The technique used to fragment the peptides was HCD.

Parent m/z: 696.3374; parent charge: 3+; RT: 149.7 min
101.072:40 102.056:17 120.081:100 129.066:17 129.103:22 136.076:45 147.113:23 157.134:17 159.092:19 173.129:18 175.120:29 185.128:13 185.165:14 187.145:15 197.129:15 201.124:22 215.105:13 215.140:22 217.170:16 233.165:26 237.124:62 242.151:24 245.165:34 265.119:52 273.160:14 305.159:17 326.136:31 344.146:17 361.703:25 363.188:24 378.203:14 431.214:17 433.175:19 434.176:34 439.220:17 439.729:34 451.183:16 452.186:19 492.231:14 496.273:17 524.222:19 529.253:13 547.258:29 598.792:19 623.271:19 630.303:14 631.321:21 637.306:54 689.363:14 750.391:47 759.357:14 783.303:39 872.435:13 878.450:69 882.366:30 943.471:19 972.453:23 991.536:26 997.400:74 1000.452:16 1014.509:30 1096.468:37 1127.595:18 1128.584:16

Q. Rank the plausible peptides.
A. SANHNILQIVDVC(+57.02)MESEK [99%]

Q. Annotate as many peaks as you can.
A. 101.07 (Q immonium), 102.06 (E immonium), 129.10 (y1-H2O), 147.11 (y1), 363.19 (y3), 431.21 (b8-NH3²⁺), 433.18 (y7-NH3²⁺), 439.73 (b8²⁺), 492.23 (y4), 496.27 (b9²⁺), 524.22 (b5), 623.27 (y5), 637.31 (b6), 750.39 (b7), 783.30 (y6), 878.45 (b8), 882.37 (y7), 991.54 (b9), 997.40 (y8), 1096.47 (y9)

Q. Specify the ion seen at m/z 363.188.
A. The signal at m/z 363.188 is annotated y3: the last 3 residues (SEK), charge 1+.

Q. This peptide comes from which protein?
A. Probable ATP-dependent RNA helicase DDX17 (DDX17, Q92841), residues 385 to 402.

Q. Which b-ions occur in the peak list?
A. b5, b6, b7, b8 and b9.

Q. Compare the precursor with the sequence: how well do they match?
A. m/z (calc) = 696.3347; error = +3.9 ppm.